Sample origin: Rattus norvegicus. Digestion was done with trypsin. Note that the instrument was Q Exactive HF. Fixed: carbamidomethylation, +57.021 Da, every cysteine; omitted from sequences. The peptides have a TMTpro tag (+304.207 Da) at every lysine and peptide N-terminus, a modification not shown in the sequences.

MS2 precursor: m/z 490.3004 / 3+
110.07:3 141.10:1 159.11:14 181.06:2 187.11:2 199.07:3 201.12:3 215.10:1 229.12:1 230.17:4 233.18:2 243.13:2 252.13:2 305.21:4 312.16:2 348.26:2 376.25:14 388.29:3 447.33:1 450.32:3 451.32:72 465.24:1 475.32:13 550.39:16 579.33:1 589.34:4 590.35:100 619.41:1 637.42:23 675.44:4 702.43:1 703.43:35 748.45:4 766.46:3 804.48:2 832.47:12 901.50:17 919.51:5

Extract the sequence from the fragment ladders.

The neutral mass is 1467.879 Da for the 3+ precursor at m/z 490.3004.

Stepping through the y ions from the C-terminus, beginning from water plus a proton (19.018):
y1 451.32: +432.30 = K(+304.21)
y2 550.39: +99.07 = V
y3 637.42: +87.03 = S
y4 766.46: +129.04 = E
Spacing between the final y ion and MH+: 702.43 = residues not identified by this step

The b series is read from the N-terminus and starts from a proton (1.007):
b1 376.25: +375.24 = A with the terminal +304.21
b2 475.32: +99.07 = V
b3 590.35: +115.03 = D
b4 703.43: +113.08 = L/I
b5 832.47: +129.04 = E
b6 919.51: +87.04 = S
Gap from the last b ion to MH+ - H2O: 531.37 = a mass that would fit K(+304.21) + V

With a calculated mass of 1467.879 Da, AVDLESVK is the matched peptide. The ladders do not distinguish L from I.

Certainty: 0.99
Annotation: 159.11 [SV-CO internal], 187.11 [SV internal], 201.12 [DL-CO internal], 215.10 [VD internal], 229.12 [DL internal], 243.13 [LE internal], 305.21 [intact tag], 348.26 [a1], 376.25 [b1], 447.33 [a2], 451.32 [y1], 475.32 [b2], 550.39 [y2], 590.35 [b3], 619.41 [y3-H2O], 637.42 [y3], 675.44 [a4], 703.43 [b4], 748.45 [y4-H2O], 766.46 [y4], 804.48 [a5], 832.47 [b5], 901.50 [b6-H2O], 919.51 [b6]